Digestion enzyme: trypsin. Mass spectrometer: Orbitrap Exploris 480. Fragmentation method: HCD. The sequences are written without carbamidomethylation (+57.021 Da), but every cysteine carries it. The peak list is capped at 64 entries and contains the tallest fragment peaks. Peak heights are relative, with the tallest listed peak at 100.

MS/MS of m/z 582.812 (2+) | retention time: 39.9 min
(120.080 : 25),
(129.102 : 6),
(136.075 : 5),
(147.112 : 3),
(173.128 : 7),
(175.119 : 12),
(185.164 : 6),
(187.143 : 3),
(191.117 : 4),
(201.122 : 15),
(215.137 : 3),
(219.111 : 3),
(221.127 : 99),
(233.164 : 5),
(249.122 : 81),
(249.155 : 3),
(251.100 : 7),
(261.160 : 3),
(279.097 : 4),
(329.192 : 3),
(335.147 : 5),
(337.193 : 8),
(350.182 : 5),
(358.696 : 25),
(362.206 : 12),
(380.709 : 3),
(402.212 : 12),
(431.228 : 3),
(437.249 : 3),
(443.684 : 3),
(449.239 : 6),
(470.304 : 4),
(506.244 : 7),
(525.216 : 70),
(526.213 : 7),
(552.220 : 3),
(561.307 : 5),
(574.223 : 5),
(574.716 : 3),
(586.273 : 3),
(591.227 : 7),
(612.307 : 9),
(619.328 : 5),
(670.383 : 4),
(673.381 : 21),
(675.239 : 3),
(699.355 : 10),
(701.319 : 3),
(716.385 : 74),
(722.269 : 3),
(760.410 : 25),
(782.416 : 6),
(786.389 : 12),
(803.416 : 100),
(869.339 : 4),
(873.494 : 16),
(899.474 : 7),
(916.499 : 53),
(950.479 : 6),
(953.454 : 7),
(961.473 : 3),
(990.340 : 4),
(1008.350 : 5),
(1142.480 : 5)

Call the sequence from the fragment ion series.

Precursor (2+) at m/z 582.812: neutral mass 1163.609 Da.

y ladder (C-terminus first), start = water + proton (19.018):
y1 175.119: +156.101 = R
y2 335.147: +160.028 = C(+57.02)
y3 506.244: +171.097 = K(+43.01)
y4 619.328: +113.084 = L/I
y5 716.385: +97.057 = P
y6 803.416: +87.031 = S
y7 916.499: +113.083 = L/I
The gap from the last y ion to the whole peptide (MH+) is 248.12, which corresponds to maybe F + T; order not shown

The b ions, taken from the N-terminus, build up from a proton (1.007):
b2 249.122: +248.115 = maybe F + T; order not shown
b3 362.206: +113.084 = L/I
b4 449.239: +87.033 = S

The steps fix {248.115}LSPLK(+43.01)CR, where a mass stands for residues that they leave open. Read L as L or I.

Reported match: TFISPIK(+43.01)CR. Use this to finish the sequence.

TF accounts for the 248.115 gap (calc. 248.116).
Its calculated mass is 1163.612 Da, and the precursor gives 1163.609.

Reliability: highly likely
Interpreted peaks:
803.416: y6
221.127: a2
249.122: b2
716.385: y5
916.499: y7
358.696: y5++
120.080: imm. F
201.122: IS internal
362.206: b3
402.212: y6++
175.119: y1
786.389: y6-NH3
699.355: y5-NH3
899.474: y7-NH3
173.128: IS-CO internal
506.244: y3
449.239: b4
350.182: y5-NH3++
619.328: y4
335.147: y2
233.164: FI-CO internal
431.228: b4-H2O
261.160: FI internal